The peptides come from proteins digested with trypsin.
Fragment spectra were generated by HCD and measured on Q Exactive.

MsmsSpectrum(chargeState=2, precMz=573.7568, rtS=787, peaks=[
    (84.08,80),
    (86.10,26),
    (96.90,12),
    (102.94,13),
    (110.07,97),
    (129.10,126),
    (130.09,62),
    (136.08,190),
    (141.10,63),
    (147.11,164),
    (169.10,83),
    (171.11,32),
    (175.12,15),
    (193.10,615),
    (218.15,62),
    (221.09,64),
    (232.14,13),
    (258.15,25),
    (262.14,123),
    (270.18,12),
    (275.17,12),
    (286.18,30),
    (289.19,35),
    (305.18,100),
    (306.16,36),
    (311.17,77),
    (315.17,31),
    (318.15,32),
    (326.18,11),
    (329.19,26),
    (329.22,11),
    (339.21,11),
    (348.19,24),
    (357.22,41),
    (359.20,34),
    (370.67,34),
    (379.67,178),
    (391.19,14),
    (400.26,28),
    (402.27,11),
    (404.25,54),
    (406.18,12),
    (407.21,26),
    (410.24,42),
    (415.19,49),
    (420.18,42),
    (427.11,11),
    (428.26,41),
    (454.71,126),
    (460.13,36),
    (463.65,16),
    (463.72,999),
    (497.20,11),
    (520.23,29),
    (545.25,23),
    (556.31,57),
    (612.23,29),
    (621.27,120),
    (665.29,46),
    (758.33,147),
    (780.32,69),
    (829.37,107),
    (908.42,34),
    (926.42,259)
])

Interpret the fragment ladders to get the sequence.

With m/z 573.7568 and charge 2+, the precursor has a neutral mass of 1145.499 Da.

Series: y; read from: C-terminus; start: water plus a proton (19.018):
y1 147.11: +128.09 = K
y2 262.14: +115.03 = D
y3 391.19: +129.05 = E
y5 621.27: +230.08 = a gap consistent with E + T
y6 758.33: +137.06 = H
y7 829.37: +71.04 = A
y8 926.42: +97.05 = P
What is left from the last y ion to MH+: 220.09 = a gap consistent with G + Y

From the N-terminus, the b series, with one proton (1.007) as its origin:
b2 221.09: +220.08 = a gap consistent with G + Y
b3 318.15: +97.06 = P

What the steps support is [gap 220.08]PAH[gap 230.08]EDK; they leave the rest open.

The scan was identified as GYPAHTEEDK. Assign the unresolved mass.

GY accounts for the 220.08 gap (calc. 220.085).
TE accounts for the 230.08 gap (calc. 230.090).
The whole peptide comes to 1145.499 Da, against 1145.499 measured.

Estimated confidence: 0.99
Annotation:
- 147.11: y1+
- 262.14: y2+
- 391.19: y3+
- 621.27: y5+
- 758.33: y6+
- 379.67: y6++
- 829.37: y7+
- 415.19: y7++
- 926.42: y8+
- 463.72: y8++
- 545.25: y9++
- 221.09: b2+
- 318.15: b3+
- 129.10: y1-H2O+
- 130.09: y1-NH3+
- 370.67: y6-H2O++
- 406.18: y7-H2O++
- 908.42: y8-H2O+
- 454.71: y8-H2O++
- 193.10: a2+
- 141.10: internal PA-CO
- 169.10: internal PA
- 306.16: internal PAH
- 407.21: internal PAHT
- 497.20: internal HTEE
- 665.29: internal PAHTEE
- 84.08: Imm-K-NH3
- 110.07: Imm-H
- 136.08: Imm-Y